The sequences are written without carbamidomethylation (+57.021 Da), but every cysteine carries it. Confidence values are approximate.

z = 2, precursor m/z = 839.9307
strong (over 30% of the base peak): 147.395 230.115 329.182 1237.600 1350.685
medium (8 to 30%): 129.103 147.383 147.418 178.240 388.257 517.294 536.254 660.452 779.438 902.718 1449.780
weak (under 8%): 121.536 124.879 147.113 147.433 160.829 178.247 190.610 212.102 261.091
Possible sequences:
  TQVLDEDVYVEGIAK - 99%
Mods: none
Chemical formula: C74H119N17O27
Error: +0.4 ppm
Share of listed intensity explained: 59%
Backbone bonds with an ion: 6 of 14
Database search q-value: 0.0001
Observed mass: 1677.847 Da
Order taken from the database: T1-Q2, D5-V8, Y9-E11, G12-A14
Explained peaks: 129.103 y1-H2O | 147.113 y1 | 212.102 b2-H2O | 230.115 b2 | 329.182 b3 | 388.257 y4 | 779.438 y7 | 1237.600 y11 | 1350.685 y12

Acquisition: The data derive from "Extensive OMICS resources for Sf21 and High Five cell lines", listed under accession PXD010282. Species listed for the study: Spodoptera frugiperda and Trichoplusia ni. The peptides result from digestion with trypsin. Fragment peaks have been charge-reduced to 1+ wherever their charge could be determined.